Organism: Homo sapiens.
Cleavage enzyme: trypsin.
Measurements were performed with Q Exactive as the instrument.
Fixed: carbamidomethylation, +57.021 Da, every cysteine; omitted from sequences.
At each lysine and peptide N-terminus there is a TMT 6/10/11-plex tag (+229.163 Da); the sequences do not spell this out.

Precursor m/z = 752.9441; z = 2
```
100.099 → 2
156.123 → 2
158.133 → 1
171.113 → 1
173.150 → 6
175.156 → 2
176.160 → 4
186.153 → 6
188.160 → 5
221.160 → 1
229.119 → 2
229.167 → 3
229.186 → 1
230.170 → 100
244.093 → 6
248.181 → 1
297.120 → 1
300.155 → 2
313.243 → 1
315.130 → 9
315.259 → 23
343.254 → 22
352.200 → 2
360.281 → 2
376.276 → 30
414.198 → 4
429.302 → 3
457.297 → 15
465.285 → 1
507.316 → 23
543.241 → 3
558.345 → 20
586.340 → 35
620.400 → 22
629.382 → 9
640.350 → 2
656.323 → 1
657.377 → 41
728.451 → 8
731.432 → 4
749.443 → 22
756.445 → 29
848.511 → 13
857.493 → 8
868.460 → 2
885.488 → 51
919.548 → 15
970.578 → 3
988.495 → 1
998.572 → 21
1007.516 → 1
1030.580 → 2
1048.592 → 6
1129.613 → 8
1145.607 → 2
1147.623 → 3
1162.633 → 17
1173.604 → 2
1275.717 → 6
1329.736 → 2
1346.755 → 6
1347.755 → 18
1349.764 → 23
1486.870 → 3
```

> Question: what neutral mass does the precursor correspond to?
Take the m/z, subtract 1.00728, multiply what remains by 2, and you get 1503.874 Da.

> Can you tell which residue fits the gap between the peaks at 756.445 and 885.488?
The separation is 129.043, consistent with glutamate (E) at residue mass 129.043.

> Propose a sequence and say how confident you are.
INEAVELMK [high, 99%]

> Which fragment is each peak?
171.113 internal AV | 229.119 internal VE | 230.170 tag ion | 244.093 internal NE | 297.120 internal NEA-H2O | 300.155 internal EAV | 315.130 internal NEA | 315.259 a1 | 343.254 b1 | 376.276 y1 | 414.198 internal NEAV | 429.302 a2 | 457.297 b2 | 507.316 y2 | 558.345 a3 | 586.340 b3 | 620.400 y3 | 629.382 a4 | 640.350 b4-NH3 | 657.377 b4 | 728.451 a5 | 731.432 y4-H2O | 749.443 y4 | 756.445 b5 | 848.511 y5 | 857.493 a6 | 868.460 b6-NH3 | 885.488 b6 | 919.548 y6 | 970.578 a7 | 998.572 b7 | 1030.580 y7-H2O | 1048.592 y7 | 1129.613 b8 | 1145.607 y8-NH3 | 1162.633 y8

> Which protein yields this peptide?
Alcohol dehydrogenase 6 (ADH6, P28332), residues 356 to 364.

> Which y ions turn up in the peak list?
y1, y2, y3, y4, y5, y6, y7 and y8.

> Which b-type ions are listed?
b1, b2, b3, b4, b5, b6, b7 and b8.

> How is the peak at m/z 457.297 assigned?
At m/z 457.297: b2, corresponding to the first 2 residues (IN), charge 1+.